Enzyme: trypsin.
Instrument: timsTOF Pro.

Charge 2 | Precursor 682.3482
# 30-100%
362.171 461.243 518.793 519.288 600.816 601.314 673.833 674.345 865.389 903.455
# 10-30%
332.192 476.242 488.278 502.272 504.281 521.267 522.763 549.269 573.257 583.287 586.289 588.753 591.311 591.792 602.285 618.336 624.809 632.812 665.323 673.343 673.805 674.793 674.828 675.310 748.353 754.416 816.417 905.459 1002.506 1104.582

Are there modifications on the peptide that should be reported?
None to report.

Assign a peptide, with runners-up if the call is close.
YPTVSAEQGVQGK (prob. 0.99)

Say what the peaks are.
[(332.192, "y3"), (488.278, "y5"), (816.417, "y8"), (903.455, "y9"), (600.816, "y12 2+"), (362.171, "b3"), (461.243, "b4"), (748.353, "b7"), (673.343, "p-H2O 2+"), (673.833, "p-NH3 2+")]